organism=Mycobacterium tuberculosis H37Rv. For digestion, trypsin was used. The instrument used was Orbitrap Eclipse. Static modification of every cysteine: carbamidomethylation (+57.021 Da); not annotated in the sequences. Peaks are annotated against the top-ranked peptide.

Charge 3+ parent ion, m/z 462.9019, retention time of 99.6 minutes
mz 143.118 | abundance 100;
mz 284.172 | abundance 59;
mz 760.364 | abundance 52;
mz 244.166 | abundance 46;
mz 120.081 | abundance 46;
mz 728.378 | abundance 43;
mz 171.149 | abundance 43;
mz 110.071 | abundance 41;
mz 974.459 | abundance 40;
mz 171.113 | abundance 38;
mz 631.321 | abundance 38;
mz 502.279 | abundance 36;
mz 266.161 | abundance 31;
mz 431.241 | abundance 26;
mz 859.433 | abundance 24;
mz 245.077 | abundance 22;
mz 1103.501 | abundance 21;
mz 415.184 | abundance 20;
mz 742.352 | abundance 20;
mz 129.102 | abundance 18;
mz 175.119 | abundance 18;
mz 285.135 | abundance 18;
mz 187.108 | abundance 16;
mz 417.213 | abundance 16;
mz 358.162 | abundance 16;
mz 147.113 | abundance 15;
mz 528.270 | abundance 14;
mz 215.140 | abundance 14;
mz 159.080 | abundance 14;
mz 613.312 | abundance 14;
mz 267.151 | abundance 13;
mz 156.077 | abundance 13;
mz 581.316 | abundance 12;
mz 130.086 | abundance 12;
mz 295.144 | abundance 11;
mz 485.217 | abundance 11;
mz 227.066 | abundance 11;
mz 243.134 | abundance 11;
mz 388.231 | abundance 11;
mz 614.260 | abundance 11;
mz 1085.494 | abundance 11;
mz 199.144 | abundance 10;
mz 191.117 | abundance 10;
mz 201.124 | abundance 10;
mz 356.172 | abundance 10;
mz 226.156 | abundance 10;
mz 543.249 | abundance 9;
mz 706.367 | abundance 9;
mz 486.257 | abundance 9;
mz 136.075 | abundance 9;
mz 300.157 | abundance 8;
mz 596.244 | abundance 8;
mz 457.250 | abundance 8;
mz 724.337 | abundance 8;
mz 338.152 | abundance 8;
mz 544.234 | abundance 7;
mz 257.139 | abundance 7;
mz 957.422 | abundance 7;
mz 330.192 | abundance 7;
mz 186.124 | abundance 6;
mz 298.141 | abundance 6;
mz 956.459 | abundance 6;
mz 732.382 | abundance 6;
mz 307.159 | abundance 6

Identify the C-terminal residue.
Lysine (K).

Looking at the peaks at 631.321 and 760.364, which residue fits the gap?
Observed 129.043, residue mass 129.043, matched to glutamate (E).

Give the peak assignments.
y1 +K	147.113
y2 +H	284.172
y3 +F	431.241
y4 +A	502.279
y5 +E	631.321
y6 +E	760.364
y7 +V	859.433
y8 +D	974.459
y9 +E	1103.501
b2 +IG	171.113
b5 +LED	528.270
b9	956.459
y1-H2O	129.102
y1-NH3	130.086
y2-H2O	266.161
y5-H2O	613.312
y5-H2O++	307.159
y6-H2O	742.352
y9-H2O++	543.249
a2	143.118
internal LE-CO	215.140
internal ED-H2O	227.066
internal LE	243.134
internal ED	245.077
internal FH-CO	257.139
internal FH	285.135
internal GLE	300.157
internal AFH	356.172
internal LED	358.162
internal GLED	415.184
internal EAFH	485.217
Imm-H	110.071
Imm-F	120.081

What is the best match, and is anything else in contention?
IGLEDVEEAFHK (99%)

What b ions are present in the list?
b2, b5 and b9.

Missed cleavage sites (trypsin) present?
Count: 0.